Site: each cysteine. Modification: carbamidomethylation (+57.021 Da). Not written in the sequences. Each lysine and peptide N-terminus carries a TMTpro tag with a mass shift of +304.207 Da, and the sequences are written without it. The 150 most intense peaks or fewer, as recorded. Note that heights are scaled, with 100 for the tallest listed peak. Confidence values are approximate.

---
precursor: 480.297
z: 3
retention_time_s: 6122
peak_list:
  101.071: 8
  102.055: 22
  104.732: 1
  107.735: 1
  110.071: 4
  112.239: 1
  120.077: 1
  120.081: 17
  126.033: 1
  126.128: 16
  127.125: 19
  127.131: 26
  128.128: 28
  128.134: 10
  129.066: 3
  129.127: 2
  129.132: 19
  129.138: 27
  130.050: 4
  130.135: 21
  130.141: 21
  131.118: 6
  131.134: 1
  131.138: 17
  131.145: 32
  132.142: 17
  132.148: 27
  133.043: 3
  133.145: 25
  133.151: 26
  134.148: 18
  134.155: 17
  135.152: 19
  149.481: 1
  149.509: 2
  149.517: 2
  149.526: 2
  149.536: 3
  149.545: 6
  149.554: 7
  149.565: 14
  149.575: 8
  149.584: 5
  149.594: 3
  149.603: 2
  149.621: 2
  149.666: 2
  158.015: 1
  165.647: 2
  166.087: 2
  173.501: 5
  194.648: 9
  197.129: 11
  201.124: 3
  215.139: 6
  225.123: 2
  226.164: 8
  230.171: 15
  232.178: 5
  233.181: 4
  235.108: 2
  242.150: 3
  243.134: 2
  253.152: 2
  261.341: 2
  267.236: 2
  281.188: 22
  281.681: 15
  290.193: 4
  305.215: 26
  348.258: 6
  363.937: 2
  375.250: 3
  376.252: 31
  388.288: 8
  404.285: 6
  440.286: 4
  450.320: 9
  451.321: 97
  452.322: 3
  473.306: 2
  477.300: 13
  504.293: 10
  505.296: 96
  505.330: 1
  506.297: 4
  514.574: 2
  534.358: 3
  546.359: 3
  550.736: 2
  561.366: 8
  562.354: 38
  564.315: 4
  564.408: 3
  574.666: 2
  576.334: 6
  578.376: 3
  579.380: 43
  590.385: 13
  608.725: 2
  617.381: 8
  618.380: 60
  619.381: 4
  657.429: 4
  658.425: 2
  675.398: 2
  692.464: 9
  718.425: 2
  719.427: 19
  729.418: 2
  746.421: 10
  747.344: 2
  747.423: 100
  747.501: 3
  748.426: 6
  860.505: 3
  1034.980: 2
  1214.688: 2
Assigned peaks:
101.07  imm(Q)
102.06  imm(E)
126.13  reporter ion
127.13  reporter ion
127.13  reporter ion
128.13  reporter ion
128.13  reporter ion
129.13  reporter ion
129.13  reporter ion
129.14  reporter ion
130.14  reporter ion
130.14  reporter ion
131.13  reporter ion
131.14  reporter ion
131.15  reporter ion
132.14  reporter ion
132.15  reporter ion
133.15  reporter ion
133.15  reporter ion
134.15  reporter ion
134.16  reporter ion
135.15  reporter ion
215.14  int(EL-CO)
225.12  int(EL-H2O)
226.16  y1++
242.15  int(LQ)
243.13  int(EL)
281.68  y2-NH3++
290.19  y2++
305.22  tag ion
348.26  a1+
376.25  b1+
451.32  y1+
452.32  y1+ 13C
477.30  a2+
505.30  b2+
506.30  b2+ 13C
561.37  y2-H2O+
562.35  y2-NH3+
579.38  y2+
590.39  a3+
618.38  b3+
619.38  b3+ 13C
692.46  y3+
719.43  a4+
729.42  b4-H2O+
747.42  b4+
748.43  b4+ 13C
860.51  b5+
Candidates, best first:
- AELELQK	about even, 60%
- AELEIQK	less likely, 35%
Observed mass: 1437.869 Da

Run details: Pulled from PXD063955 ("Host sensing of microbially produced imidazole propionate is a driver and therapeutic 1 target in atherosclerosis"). Biological source: Mus musculus. The peptides result from digestion with trypsin. For these measurements the instrument was Orbitrap Fusion and fragmentation was done by HCD.